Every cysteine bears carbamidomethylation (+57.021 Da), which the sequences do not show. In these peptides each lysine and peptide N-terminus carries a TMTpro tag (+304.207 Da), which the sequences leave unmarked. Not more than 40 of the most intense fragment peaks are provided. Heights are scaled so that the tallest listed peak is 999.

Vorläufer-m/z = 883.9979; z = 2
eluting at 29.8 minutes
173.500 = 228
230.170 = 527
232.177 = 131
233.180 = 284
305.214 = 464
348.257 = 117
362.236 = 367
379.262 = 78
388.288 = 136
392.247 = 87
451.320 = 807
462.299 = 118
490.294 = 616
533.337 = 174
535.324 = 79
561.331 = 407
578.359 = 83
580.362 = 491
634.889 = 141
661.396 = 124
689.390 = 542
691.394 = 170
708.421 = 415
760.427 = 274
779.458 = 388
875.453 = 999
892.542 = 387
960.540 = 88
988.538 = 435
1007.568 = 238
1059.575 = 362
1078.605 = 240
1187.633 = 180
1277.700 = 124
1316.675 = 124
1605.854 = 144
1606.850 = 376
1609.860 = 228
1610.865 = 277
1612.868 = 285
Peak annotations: y1 = 451.320 | y2 = 580.362 | y3 = 708.421 | y4 = 779.458 | y5 = 892.542 | y6 = 1007.568 | y7 = 1078.605 | y9 = 1277.700 | b1 = 362.236 | b2 = 490.294 | b3 = 561.331 | b4 = 689.390 | b5 = 760.427 | b6 = 875.453 | b7 = 988.538 | b8 = 1059.575 | b9 = 1187.633 | b10 = 1316.675 | y3-17 = 691.394 | a2 = 462.299 | a3 = 533.337 | a4 = 661.396 | a7 = 960.540 | cleaved tag = 305.214
Candidates, best first: {"GQAQADLAQEK": "very strong"}
Chemical formula: C63[13C]14H129N17[15N]4O25
Error: -0.4 ppm
Matched intensity: 73%
Cleavages seen: 10 of 10
Source protein: Nuclear mitotic apparatus protein 1 (Numa1, F1LW91)
Location: 1001-1011
Organism: Rattus norvegicus
Neutral mass: 1765.981 Da

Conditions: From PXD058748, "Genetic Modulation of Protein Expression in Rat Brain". Origin (species): Rattus norvegicus. Conditions of this sample: material: whole brain. The peptides result from digestion with trypsin. Note that the data were acquired on Orbitrap Fusion with HCD fragmentation.